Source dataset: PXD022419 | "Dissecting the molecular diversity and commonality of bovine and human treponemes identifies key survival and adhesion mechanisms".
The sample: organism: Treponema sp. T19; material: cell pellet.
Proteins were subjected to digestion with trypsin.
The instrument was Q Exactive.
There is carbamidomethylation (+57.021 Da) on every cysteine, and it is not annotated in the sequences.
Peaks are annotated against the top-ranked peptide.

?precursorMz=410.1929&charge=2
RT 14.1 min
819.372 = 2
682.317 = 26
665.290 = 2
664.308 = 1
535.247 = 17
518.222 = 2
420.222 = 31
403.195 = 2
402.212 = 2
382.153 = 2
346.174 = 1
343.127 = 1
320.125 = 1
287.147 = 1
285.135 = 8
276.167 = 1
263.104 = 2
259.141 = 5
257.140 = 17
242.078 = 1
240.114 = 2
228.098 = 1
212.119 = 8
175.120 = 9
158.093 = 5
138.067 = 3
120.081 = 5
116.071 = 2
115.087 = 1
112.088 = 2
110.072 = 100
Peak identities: 110.072: H immonium, 112.088: R-NH3 immonium, 120.081: F immonium, 158.093: y1-NH3, 175.120: y1, 257.140: a2, 259.141: y2-NH3, 263.104: int(FD), 276.167: y2, 285.135: b2, 320.125: int(FDG), 346.174: y3-NH3, 382.153: b3-H2O, 402.212: y4-H2O, 403.195: y4-NH3, 420.222: y4, 518.222: y5-NH3, 535.247: y5, 664.308: y6-H2O, 665.290: y6-NH3, 682.317: y6, 819.372: parent
Peptide call: HFDGSTR 0.99
Theoretical neutral mass: 818.3671 Da; Precursor mass error: +5.0 ppm; Explained intensity: 93%; Protein: Major surface protein (HMPREF9195_00983, A0AA87NTL4); Residues: 203-209; Neutral mass: 818.371 Da